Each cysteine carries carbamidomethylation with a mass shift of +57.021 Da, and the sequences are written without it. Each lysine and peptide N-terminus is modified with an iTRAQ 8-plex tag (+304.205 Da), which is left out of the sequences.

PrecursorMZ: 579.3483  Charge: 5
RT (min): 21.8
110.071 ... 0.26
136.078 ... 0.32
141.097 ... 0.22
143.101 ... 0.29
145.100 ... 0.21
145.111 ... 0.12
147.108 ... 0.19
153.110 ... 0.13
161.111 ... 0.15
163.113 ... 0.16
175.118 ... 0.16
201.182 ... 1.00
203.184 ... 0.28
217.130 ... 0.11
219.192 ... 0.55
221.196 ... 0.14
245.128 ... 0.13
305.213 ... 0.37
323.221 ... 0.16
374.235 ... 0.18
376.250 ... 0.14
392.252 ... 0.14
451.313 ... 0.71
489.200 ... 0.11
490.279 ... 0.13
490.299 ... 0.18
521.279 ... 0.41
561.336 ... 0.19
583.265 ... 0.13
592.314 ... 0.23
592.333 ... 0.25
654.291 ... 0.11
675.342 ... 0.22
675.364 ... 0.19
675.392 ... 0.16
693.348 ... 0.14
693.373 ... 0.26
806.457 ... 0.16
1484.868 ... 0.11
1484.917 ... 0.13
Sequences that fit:
1. SEATILGKPFEDIKK (99%)
Modifications: only the fixed ones
Formula: C104[13C]28H222N30[15N]4O36
Calculated mass: 2891.7407 Da
Mass error: -12.3 ppm
Matched intensity: 30%
Bonds covered: 7 of 14
Source protein: non-specific serine/threonine protein kinase (Ahy_A04g021220, A0A445DJR0)
Location: 71-85
Order not shown by the fragments: L6-K8, P9-K14
What each peak is:
- intact tag, 305.213
- b1+, 392.252
- y1+, 451.313
- internal-PFED, 489.200
- b2+, 521.279
- b3+, 592.333
- b4-H2O+, 675.364
- b4+, 693.373
- b5+, 806.457
- y7+, 1484.917

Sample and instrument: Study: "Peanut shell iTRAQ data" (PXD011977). Sample origin: Arachis hypogaea. For digestion, trypsin was used. The data come from TripleTOF 5600.